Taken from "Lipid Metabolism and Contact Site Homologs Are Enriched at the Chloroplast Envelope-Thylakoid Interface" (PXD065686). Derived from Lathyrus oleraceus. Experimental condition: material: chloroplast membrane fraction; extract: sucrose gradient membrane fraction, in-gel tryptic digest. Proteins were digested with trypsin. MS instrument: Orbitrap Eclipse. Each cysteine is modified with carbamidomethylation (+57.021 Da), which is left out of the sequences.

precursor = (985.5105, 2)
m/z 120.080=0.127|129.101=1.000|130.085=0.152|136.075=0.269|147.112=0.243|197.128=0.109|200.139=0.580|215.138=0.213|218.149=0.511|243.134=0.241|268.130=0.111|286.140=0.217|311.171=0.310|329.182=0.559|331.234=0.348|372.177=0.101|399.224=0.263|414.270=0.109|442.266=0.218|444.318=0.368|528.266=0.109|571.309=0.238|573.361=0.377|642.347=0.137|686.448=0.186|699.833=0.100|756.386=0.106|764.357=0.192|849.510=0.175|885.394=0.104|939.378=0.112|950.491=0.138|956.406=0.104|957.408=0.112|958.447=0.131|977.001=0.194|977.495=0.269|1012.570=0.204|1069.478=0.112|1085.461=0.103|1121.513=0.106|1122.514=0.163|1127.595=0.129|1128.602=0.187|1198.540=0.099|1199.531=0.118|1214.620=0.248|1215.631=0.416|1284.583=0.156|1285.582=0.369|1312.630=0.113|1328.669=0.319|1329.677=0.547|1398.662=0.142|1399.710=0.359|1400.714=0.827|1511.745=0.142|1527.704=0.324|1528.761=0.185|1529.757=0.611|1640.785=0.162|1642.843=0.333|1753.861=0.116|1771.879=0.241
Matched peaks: [(147.11, "y1 +K"), (218.15, "y2 +A"), (331.23, "y3 +L"), (444.32, "y4 +L"), (573.36, "y5 +E"), (686.45, "y6 +I"), (849.51, "y7 +Y"), (1012.57, "y8 +Y"), (1127.60, "y9 +D"), (1214.62, "y10 +S"), (1328.67, "y11 +N"), (1399.71, "y12 +A"), (1528.76, "y13 +E"), (200.14, "b2 +AK"), (329.18, "b3 +E"), (442.27, "b4 +L"), (571.31, "b5 +E"), (642.35, "b6 +A"), (756.39, "b7 +N"), (958.45, "b9 +SD"), (1121.51, "b10 +Y"), (1284.58, "b11 +Y"), (129.10, "y1-H2O"), (130.09, "y1-NH3"), (1511.75, "y13-NH3"), (1753.86, "y15-NH3"), (311.17, "b3-H2O"), (414.27, "a4"), (977.00, "p-NH3++"), (215.14, "int. EL-CO"), (243.13, "int. EL"), (372.18, "int. ELE"), (136.08, "imm Y"), (977.50, "p-NH3++ isotope")]
Likeliest peptide: AKELEANSDYYIELLAK
Confidence: confident
PTMs: none; Molecular formula: C89H140N20O30; Matched intensity: 57%; Bonds covered: 15 of 16; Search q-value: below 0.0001; Neutral mass: 1969.006 Da; Residues whose order the peaks leave open: A1-K2